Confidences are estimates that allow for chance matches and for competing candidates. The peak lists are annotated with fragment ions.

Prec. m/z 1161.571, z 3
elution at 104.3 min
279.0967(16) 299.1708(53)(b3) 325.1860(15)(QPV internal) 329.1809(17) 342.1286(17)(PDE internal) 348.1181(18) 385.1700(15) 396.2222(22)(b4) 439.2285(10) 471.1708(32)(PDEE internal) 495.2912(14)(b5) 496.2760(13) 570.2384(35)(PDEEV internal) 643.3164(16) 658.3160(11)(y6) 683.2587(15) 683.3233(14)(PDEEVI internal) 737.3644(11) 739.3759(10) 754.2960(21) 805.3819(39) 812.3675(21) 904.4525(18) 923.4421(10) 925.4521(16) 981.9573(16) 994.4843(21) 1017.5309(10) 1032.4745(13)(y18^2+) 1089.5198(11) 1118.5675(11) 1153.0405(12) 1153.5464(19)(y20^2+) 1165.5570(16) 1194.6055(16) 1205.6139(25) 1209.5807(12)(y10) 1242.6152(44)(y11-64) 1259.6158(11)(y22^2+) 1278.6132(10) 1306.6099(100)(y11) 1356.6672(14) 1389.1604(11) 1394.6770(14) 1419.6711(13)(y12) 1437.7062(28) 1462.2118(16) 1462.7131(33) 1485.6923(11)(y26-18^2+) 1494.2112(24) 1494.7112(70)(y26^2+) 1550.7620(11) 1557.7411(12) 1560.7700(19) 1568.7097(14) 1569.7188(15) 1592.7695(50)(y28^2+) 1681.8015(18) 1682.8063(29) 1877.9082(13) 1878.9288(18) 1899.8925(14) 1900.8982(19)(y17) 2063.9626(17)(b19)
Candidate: GLQPVPDEEVIELYGGTQ(deam)HIPLYQM(ox)SGFYGK [55%]; else anything else [45%]

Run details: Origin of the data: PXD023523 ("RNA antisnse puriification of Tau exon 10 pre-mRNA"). Taxonomy: Homo sapiens. The sample: strain: SH-SY5Y; material: cells; genotype: stably expressing Tau minigene; treatment: GAPDH mRNA probe pull-down (control); extract: RNA antisense purification after UV crosslinking. The digest was prepared with trypsin. MS2 spectra: HCD, acquired on Q Exactive HF.